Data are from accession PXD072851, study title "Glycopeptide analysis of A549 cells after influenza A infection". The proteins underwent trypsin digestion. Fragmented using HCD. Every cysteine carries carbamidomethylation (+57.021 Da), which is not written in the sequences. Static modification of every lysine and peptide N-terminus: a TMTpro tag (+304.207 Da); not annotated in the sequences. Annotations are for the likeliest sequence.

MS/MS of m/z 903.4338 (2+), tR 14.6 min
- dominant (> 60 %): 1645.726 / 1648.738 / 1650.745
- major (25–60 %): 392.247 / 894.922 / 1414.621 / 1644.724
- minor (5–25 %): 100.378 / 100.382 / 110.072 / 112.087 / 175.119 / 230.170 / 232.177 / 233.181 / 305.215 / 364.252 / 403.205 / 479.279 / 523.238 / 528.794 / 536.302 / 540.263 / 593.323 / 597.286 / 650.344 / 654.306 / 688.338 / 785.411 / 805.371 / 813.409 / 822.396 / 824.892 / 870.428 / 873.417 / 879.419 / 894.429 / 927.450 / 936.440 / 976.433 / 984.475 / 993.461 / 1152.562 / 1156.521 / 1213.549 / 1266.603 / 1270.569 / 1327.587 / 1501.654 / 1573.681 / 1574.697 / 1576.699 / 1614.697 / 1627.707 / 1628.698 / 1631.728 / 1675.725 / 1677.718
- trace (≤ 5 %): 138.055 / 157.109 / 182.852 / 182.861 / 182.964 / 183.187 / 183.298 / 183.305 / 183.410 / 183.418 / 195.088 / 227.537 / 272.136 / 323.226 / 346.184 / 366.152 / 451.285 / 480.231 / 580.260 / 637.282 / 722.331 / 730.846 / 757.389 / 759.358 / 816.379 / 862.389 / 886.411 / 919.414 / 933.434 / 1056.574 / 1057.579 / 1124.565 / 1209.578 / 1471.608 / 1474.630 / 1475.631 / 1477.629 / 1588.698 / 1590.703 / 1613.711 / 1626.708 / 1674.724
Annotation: H immonium = 110.072 | R-NH3 immonium = 112.087 | y1-H2O = 157.109 | y1 = 175.119 | internal GH = 195.088 | y2-NH3 = 272.136 | intact tag = 305.215 | y3 = 346.184 | a1 = 364.252 | internal HGGN = 366.152 | b1 = 392.247 | y4 = 403.205 | a2 = 451.285 | b2 = 479.279 | y5-NH3 = 523.238 | b3 = 536.302 | y5 = 540.263 | y6-NH3 = 580.260 | b4 = 593.323 | y6 = 597.286 | y7-NH3 = 637.282 | b5 = 650.344 | y7 = 654.306 | b15(2+) = 730.846 | b16(2+) = 759.358 | a6 = 785.411 | y9-NH3 = 805.371 | b6 = 813.409 | b17(2+) = 816.379 | y9 = 822.396 | y10-NH3 = 862.389 | b7 = 870.428 | y10 = 879.419 | prec-H2O(2+) = 894.429 | prec-NH3(2+) = 894.922 | y11-NH3 = 919.414 | b8 = 927.450 | y11 = 936.440 | y12-NH3 = 976.433 | b9 = 984.475 | y12 = 993.461 | a11 = 1124.565 | b11 = 1152.562 | y13 = 1156.521 | b12 = 1209.578 | y14 = 1213.549 | b13 = 1266.603 | y15 = 1270.569 | y16 = 1327.587 | y17 = 1414.621
Matches:
1. SSGGGYGGGPAGGHGGNR	secure, 99%
Molecular formula: C67[13C]7H113N25[15N]2O26
Monoisotopic mass: 1804.8526 Da
Precursor error: +0.3 ppm
Bond coverage: 16 of 17
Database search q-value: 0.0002
Protein match: ATP-dependent DNA/RNA helicase DHX36 (DHX36, Q9H2U1)
Species: Homo sapiens
Measured neutral mass: 1804.853 Da